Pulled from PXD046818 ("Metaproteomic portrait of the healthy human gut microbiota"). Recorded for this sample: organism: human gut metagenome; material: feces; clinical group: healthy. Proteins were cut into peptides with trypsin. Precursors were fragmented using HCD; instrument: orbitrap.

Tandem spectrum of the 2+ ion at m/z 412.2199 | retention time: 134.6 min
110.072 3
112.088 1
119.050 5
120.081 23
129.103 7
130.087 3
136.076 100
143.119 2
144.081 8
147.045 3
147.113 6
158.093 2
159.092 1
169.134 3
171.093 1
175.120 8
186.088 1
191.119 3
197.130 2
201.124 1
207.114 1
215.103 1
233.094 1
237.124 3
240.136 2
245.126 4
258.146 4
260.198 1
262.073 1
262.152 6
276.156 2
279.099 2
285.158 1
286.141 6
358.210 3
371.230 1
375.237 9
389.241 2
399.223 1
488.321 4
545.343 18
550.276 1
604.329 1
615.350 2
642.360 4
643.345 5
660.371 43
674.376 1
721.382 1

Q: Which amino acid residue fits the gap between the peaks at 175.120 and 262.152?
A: With a residue mass of 87.032, serine (S) matches the gap of 87.032.

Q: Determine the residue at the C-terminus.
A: Arginine, R.

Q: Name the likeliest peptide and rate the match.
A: YN[Deamidated]GLLSR
How sure: confident, 99%
Alternative assignments: none found

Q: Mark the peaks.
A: 112.088 [immonium R-NH3], 136.076 [immonium Y], 158.093 [y1-NH3], 175.120 [y1], 201.124 [internal LS], 245.126 [y2-NH3], 262.073 [b2-NH3], 262.152 [y2], 279.099 [b2], 286.141 [internal N[Deamidated]GL], 358.210 [y3-NH3], 371.230 [internal GLLS], 375.237 [y3], 399.223 [internal N[Deamidated]GLL], 488.321 [y4], 545.343 [y5], 642.360 [y6-H2O], 643.345 [y6-NH3], 660.371 [y6]

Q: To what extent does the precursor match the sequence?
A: Theory gives m/z 412.2191; the error is then +2.0 ppm.

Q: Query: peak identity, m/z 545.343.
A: m/z 545.343 represents y5, namely the last 5 residues (GLLSR), charge 1+.

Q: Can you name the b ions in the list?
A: b2.

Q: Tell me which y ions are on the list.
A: y1, y2, y3, y4, y5 and y6.